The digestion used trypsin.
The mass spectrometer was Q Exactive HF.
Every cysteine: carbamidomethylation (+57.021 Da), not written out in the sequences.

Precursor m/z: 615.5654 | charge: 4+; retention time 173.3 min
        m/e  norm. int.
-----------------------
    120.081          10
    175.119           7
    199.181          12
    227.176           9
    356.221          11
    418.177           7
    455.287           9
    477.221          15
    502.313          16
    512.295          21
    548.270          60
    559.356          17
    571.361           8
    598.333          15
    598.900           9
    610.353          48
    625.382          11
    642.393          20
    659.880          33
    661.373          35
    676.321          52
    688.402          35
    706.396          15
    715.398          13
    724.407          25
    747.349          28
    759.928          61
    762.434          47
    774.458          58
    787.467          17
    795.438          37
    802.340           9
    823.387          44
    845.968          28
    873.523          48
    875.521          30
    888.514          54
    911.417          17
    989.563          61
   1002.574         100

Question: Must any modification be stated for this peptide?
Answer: Yes, the peptide carries cyclisation to pyroglutamate on the N-terminus and oxidation on M7.

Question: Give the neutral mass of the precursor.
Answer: 2458.232 Da; that is (m/z − 1.00728) times 4.

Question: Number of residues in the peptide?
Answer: Number of residues: 22.

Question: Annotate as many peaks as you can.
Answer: 175.12 y1 +R | 512.30 y4 +HSI | 625.38 y5 +L | 762.43 y6 +H | 875.52 y7 +L | 502.31 y8++ +K | 610.35 y10++ +TD | 659.88 y11++ +V | 724.41 y12++ +E | 759.93 y13++ +A | 795.44 y14++ +A | 845.97 y15++ +T | 715.40 y12-H2O++

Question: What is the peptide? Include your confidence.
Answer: [Gln->pyro-Glu]-QDLPNAM[Oxidation]TAAEVTDKLHLHSIR
How sure: 99%
Lower-ranked matches: n/a
Likely interfering peptide: LLEVIILQCK, charge 2, m/z 614.87; its peaks: 227.18 b2 | 356.22 b3 | 455.29 b4 | 661.37 y5 | 774.46 y6 | 873.52 y7 | 1002.57 y8